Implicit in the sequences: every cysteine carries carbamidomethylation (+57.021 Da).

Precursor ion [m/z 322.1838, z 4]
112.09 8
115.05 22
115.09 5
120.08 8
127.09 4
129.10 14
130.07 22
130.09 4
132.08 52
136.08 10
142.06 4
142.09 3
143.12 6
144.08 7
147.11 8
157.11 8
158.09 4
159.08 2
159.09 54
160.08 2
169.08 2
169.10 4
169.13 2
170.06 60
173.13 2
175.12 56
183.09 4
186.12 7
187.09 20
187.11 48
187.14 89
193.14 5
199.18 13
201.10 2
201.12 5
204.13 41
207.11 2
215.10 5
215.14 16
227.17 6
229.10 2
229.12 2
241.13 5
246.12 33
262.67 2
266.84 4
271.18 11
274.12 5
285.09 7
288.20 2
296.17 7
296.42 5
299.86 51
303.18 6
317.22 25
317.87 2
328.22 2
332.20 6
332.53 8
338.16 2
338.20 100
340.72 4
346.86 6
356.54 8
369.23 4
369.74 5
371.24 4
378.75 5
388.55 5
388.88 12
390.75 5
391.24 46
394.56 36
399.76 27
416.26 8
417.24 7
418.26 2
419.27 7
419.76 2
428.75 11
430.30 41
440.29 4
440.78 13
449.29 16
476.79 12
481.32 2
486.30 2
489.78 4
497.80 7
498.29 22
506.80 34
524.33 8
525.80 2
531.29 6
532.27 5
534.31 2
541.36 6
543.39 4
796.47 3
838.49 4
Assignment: SWDVTRPLRR
Chance of being right: 95%
Lower-ranked matches: n/a
Theoretical neutral mass: 1284.7051 Da | Precursor mass error: +0.8 ppm | Share of listed intensity explained: 40% | Protein match: Growth/differentiation factor 15 (GDF15, Q99988) | Protein positions: 134-143 | Order not fixed by the main ion series: S1-W2, T5-R6, P7-R9
Annotation:
Imm-R-NH3 112.09
y1-H2O 157.11
y1-NH3 158.09
Imm-W 159.09
y1 175.12
a2 246.12
y4-NH3++ 262.67
y6+++ 266.84
y4++ 271.18
b2 274.12
y7+++ 299.86
y8+++ 338.20
y5-NH3++ 340.72
y6-H2O++ 390.75
y6-NH3++ 391.24
y6++ 399.76
y7-H2O++ 440.29
y7-NH3++ 440.78
y7++ 449.29
y8-H2O++ 497.80
y8-NH3++ 498.29
y8++ 506.80
y4-NH3 524.33
y4 541.36

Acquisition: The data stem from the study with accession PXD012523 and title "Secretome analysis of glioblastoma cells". The sample originates from Homo sapiens. Protease for the digest: trypsin. These are HCD spectra acquired on Q Exactive.